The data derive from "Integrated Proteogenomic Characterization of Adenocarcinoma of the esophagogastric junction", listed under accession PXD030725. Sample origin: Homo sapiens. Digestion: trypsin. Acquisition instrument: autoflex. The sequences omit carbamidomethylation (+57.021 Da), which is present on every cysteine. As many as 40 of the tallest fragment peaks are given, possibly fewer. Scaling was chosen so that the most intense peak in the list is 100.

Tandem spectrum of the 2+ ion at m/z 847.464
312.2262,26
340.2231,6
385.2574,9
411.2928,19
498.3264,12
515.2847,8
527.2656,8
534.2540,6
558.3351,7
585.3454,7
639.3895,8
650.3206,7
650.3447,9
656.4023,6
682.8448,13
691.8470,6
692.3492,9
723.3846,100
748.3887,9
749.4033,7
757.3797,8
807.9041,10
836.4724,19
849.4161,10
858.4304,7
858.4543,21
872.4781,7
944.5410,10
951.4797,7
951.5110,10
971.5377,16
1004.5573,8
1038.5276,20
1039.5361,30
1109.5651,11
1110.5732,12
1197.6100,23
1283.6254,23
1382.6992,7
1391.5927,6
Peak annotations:
312.2262: b3
411.2928: b4
498.3264: b5
527.2656: y4
656.4023: b7
682.8448: y13-H2O++
691.8470: y13++
692.3492: y13++ 13C
723.3846: y6
748.3887: y14++
836.4724: y7
858.4543: b9
971.5377: b10
1038.5276: y9
1109.5651: y10
1110.5732: y10 13C
1283.6254: y12
1382.6992: y13
Putative peptide: VVLVSSASDIPVQSHR (prob. 99%)
PTMs: none | Share of listed intensity explained: 62% | Cleavages seen: 9 of 15 | Source protein: Utrophin (UTRN, P46939) | Position in protein: 2206-2221 | Species: Homo sapiens